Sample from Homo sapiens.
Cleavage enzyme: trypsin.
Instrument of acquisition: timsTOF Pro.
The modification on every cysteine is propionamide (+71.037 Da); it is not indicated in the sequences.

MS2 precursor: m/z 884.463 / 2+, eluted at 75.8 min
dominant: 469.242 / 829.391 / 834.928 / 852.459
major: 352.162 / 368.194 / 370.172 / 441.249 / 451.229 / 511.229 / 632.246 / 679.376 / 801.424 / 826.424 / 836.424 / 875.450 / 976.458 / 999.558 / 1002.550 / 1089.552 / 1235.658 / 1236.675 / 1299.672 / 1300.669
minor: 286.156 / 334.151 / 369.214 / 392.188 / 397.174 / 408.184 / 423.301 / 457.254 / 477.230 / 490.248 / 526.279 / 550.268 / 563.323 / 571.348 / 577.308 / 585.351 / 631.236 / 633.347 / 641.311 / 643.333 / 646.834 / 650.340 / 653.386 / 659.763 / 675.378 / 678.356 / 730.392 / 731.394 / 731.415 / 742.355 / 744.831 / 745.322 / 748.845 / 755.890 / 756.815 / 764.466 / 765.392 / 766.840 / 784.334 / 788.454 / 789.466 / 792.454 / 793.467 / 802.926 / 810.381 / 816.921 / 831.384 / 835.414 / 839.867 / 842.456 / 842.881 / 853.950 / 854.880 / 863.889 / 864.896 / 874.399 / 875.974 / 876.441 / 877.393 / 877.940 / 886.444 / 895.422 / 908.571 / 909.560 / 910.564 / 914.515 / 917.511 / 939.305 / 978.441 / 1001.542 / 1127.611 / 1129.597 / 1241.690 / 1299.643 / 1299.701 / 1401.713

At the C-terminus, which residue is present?
R, arginine.

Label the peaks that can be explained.
641.311 y(5)
742.355 y(6) +T
829.391 y(7) +S
976.458 y(8) +F
1089.552 y(9) +L
1299.672 y(11) +PL
650.340 y(11)++
834.928 y(15)++
368.194 b(4)
469.242 b(5) +T
679.376 b(7) +PL
792.454 b(8) +L
1127.611 b(11) +FST
577.308 y(5)-CH4SO
678.356 y(6)-CH4SO
765.392 y(7)-CH4SO
802.926 y(15)-CH4SO++
826.424 y(15)-NH3++
451.229 b(5)-H2O
441.249 a(5)
764.466 a(8)
852.459 p-CH4SO++
875.450 p-H2O++
370.172 internal-PGNT
1300.669 y(11) 13C

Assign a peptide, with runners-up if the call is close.
1. VPGNTPLLFSTYVM(+15.99)GR | confident, 99%

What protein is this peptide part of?
Cholesterol 24-hydroxylase (CYP46A1, Q9Y6A2), residues 385 to 400.

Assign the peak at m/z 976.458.
m/z 976.458, ion y(8), the last 8 residues (FSTYVMGR), charge 1+.